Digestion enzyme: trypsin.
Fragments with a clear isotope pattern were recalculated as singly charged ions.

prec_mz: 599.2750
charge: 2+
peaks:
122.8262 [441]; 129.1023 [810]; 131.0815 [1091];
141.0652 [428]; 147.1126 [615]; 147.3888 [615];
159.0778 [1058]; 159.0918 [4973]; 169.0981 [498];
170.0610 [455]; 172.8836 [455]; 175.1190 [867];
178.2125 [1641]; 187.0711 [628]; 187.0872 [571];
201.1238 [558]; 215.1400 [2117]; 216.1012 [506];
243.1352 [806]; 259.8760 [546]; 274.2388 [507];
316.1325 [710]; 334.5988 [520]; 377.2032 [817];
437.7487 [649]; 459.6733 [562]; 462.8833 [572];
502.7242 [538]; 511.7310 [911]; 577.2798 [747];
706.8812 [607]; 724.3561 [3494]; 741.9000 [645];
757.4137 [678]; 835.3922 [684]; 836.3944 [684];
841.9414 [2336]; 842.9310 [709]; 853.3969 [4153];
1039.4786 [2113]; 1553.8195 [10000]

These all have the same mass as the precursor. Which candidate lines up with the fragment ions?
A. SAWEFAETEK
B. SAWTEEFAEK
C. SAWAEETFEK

Choice A (SAWEFAETEK). Matching b and y ions: 7 for A, 4 for B and 4 for C.

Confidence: confident
Identified fragments:
129.1023	y1-H2O
131.0815	a2
141.0652	b2-H2O
147.1126	y1
159.0778	b2
159.0918	imm. W
316.1325	int. WE
377.2032	y3
511.7310	y8-NH3²⁺
577.2798	y5
724.3561	y6
835.3922	y7-H2O
836.3944	y7-H2O 13C
853.3969	y7
1039.4786	y8